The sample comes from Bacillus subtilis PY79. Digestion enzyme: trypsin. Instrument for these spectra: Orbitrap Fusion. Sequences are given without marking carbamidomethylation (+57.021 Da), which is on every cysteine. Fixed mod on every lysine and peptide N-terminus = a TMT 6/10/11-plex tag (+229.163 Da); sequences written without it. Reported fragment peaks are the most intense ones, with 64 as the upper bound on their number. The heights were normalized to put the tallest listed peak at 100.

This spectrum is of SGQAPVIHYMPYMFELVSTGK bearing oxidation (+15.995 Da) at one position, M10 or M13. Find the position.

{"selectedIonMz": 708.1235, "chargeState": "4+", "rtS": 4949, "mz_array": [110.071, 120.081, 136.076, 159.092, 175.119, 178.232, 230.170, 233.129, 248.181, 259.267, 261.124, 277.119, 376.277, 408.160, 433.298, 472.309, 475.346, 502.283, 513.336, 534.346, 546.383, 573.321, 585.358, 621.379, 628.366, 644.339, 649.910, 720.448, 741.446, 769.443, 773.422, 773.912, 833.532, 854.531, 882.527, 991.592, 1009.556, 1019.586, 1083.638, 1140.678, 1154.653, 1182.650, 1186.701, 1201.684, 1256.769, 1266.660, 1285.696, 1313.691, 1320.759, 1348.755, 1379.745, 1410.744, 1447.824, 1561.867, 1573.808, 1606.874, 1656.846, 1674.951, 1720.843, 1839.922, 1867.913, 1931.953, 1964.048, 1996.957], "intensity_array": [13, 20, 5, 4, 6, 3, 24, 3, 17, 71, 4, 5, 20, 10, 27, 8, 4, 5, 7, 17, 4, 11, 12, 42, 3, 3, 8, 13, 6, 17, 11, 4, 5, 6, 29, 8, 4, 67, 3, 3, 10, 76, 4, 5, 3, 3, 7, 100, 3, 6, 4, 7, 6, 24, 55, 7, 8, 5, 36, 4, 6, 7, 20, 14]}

Ion(s) b10 at 1313.691, b11 at 1410.744 and b12 at 1573.808: match for M13, no match for M10. Modified at M13: SGQAPVIHYMPYM(+15.99)FELVSTGK.

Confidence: 99%
Fragment matches: [(110.071, "H immonium"), (120.081, "F immonium"), (136.076, "Y immonium"), (230.170, "cleaved tag"), (233.129, "int. PY-CO"), (261.124, "int. PY"), (277.119, "int. FE"), (376.277, "y1"), (408.160, "int. PYM(+15.99)"), (433.298, "y2"), (502.283, "b3"), (534.346, "y3"), (573.321, "b4"), (621.379, "y4"), (720.448, "y5"), (741.446, "a6"), (769.443, "b6"), (833.532, "y6"), (854.531, "a7"), (882.527, "b7"), (991.592, "a8"), (1019.586, "b8"), (1154.653, "a9"), (1182.650, "b9"), (1285.696, "a10"), (1313.691, "b10"), (1410.744, "b11"), (1573.808, "b12"), (1656.846, "b13-CH4SO"), (1720.843, "b13"), (1839.922, "a14"), (1867.913, "b14"), (1996.957, "b15")]